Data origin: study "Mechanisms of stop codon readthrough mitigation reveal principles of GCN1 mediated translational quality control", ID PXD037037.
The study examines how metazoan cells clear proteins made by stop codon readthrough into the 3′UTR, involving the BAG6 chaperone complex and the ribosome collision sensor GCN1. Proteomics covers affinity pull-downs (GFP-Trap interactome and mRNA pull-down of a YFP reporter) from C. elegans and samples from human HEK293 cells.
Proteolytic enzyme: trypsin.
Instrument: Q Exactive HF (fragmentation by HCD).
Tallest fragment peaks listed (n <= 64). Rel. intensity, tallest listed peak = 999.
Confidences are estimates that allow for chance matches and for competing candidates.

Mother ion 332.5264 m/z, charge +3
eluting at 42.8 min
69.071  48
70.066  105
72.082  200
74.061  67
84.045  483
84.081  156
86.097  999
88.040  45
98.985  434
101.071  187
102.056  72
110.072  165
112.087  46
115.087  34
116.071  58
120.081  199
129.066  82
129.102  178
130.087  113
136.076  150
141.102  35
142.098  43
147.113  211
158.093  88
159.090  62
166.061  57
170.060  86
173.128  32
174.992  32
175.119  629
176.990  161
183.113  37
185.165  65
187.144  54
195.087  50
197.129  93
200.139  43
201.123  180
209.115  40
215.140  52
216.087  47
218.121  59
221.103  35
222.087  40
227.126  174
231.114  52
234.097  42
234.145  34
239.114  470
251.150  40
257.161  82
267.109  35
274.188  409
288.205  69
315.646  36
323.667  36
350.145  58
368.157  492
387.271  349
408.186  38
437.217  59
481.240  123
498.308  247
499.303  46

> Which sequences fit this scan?
THELQLVR, probability 99%

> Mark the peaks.
72.082 -> imm(V), 74.061 -> a1, 84.045 -> imm(E-H2O), 86.097 -> imm(L/I), 101.071 -> imm(Q), 102.056 -> imm(E), 110.072 -> imm(H), 112.087 -> imm(R-NH3), 158.093 -> y1-NH3, 175.119 -> y1, 221.103 -> b2-H2O, 239.114 -> b2, 257.161 -> y2-NH3, 267.109 -> internal HE, 274.188 -> y2, 350.145 -> b3-H2O, 368.157 -> b3, 387.271 -> y3, 481.240 -> b4, 498.308 -> y4-NH3

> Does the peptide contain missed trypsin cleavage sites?
It has none.

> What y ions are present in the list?
y1, y2 and y3.

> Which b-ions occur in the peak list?
b2, b3 and b4.

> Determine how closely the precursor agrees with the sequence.
m/z calculated: 332.5259. Resulting error: +1.4 ppm.